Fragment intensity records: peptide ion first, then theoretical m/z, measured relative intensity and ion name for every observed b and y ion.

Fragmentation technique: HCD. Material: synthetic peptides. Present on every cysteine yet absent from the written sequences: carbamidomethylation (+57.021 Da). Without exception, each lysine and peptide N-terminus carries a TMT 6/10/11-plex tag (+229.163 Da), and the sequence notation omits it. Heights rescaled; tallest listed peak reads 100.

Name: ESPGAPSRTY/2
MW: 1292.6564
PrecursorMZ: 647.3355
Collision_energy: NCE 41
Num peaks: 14
182.081 14 y1
283.129 14 y2
359.213 74 b1
446.245 61 b2
506.275 7 b8++
543.298 18 b3
600.319 55 b4
623.315 19 y5
671.356 100 b5
694.352 4 y6
751.373 6 y7
848.426 28 y8
855.441 15 b7
935.458 25 y9

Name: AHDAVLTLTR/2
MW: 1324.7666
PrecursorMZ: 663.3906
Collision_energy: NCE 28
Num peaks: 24
175.119 39 y1
276.167 4 y2
301.207 49 b1
362.203 12 b5++
389.251 3 y3
418.745 9 b6++
438.266 20 b2
469.269 11 b7++
490.298 6 y4
513.291 14 y9++
525.811 3 b8++
553.293 100 b3
576.335 4 b9++
603.382 5 y5
624.330 14 b4
702.451 6 y6
723.399 19 b5
773.488 91 y7
836.483 12 b6
888.515 17 y8
937.530 6 b7
1025.574 35 y9
1050.615 4 b8
1151.662 9 b9

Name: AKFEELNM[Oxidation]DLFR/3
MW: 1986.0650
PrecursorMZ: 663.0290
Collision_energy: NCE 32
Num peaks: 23
175.119 40 y1
301.207 8 b1
322.187 6 y2
329.736 10 b2++
403.270 8 b3++
435.271 100 y3
467.792 44 b4++
532.313 57 b5++
550.298 8 y4
588.855 36 b6++
645.877 57 b7++
658.465 5 b2
697.334 5 y5
719.394 5 b8++
776.908 90 b9++
811.377 5 y6
833.450 21 b10++
843.940 5 y11++
906.984 13 b11++
924.461 6 y7
1053.503 8 y8
1063.619 5 b5
1329.614 5 y10